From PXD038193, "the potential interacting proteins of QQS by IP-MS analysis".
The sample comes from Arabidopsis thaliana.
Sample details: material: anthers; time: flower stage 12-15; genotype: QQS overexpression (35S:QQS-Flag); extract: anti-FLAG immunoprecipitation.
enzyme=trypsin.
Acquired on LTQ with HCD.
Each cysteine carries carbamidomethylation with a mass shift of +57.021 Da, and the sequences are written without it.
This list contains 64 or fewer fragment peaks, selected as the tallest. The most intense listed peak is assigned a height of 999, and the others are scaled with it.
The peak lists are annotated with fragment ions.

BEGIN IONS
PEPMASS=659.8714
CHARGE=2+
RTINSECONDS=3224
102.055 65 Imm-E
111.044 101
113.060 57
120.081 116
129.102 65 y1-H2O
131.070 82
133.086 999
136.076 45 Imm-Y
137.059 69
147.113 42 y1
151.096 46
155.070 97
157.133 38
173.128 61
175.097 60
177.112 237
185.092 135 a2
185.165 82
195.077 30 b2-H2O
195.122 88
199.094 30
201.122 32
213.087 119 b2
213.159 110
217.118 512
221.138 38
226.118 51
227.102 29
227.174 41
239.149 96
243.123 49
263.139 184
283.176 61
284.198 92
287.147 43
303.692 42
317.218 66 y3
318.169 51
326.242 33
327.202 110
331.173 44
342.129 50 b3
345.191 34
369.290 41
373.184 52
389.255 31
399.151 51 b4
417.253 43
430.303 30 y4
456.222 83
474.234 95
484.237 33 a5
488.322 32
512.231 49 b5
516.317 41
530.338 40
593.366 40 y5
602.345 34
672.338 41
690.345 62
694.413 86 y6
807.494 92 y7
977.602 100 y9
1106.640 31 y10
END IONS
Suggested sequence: DPEGLLTYLGLK (prob. 0.90)
Mods: none
Molecular formula: C61H99N13O19
Calculated monoisotopic mass: 1317.7180 Da
Explained intensity: 20%
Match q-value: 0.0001
Protein match: Cytoplasmic 60S subunit biogenesis factor REI1 homolog 1 (REIL1, Q8H1G5)
Species: Arabidopsis thaliana